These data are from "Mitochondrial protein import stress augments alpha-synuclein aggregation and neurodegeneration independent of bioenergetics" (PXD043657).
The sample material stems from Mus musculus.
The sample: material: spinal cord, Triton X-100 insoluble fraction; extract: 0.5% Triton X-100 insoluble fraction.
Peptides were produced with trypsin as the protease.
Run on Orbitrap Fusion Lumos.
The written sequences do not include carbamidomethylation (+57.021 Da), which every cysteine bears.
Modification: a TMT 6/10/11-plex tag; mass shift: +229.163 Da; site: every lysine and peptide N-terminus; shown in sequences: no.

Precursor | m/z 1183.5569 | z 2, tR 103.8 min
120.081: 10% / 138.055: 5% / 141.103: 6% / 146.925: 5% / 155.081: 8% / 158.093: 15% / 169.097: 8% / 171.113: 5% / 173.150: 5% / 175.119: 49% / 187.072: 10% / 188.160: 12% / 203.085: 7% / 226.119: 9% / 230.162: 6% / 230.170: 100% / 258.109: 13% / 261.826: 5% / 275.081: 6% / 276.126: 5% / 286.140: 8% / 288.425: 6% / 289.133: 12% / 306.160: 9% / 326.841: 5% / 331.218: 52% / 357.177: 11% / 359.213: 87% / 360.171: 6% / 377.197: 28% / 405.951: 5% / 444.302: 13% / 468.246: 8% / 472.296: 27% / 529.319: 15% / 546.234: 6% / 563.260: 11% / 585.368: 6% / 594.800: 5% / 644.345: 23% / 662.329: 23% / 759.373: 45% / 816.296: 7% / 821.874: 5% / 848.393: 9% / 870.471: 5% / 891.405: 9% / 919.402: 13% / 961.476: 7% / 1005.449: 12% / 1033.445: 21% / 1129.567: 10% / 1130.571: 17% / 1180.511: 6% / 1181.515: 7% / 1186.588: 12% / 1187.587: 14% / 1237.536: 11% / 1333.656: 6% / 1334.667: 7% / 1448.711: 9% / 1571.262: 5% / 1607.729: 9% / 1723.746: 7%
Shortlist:
1) ELGDDCNFGPALGEVGEAMR [0.99]
Modified residues: only the fixed ones | Chemical formula: C96[13C]4H157N26[15N]O35S2 | Share of listed intensity explained: 86% | Cleavages seen: 16 of 19 | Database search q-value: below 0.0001 | Protein: Endophilin-A1 (Sh3gl2, Q62420) | Position in protein: 103-122 | Precursor neutral mass: 2365.099 Da
Assigned peaks: {"120.081": "imm. F", "141.103": "PA-CO internal", "155.081": "GP internal", "158.093": "y1-NH3", "169.097": "PA internal", "171.113": "LG internal", "175.119": "y1", "187.072": "GE internal", "203.085": "AM internal", "226.119": "GPA internal", "230.170": "intact tag", "258.109": "GEA internal", "275.081": "CN internal", "286.140": "LGD internal", "289.133": "y2-NH3", "306.160": "y2", "331.218": "a1", "357.177": "VGEA internal", "359.213": "b1", "360.171": "y3-NH3", "377.197": "y3", "444.302": "a2", "468.246": "PALGE internal", "472.296": "b2", "529.319": "b3", "546.234": "y5-NH3", "563.260": "y5", "644.345": "b4", "662.329": "y6", "759.373": "b5", "848.393": "y8", "891.405": "a6", "919.402": "b6", "961.476": "y9", "1005.449": "a7", "1033.445": "b7", "1129.567": "y11", "1180.511": "b8", "1181.515": "b8 isotope", "1186.588": "y12", "1187.587": "y12 isotope", "1237.536": "b9", "1333.656": "y13", "1334.667": "y13 isotope", "1607.729": "y15"}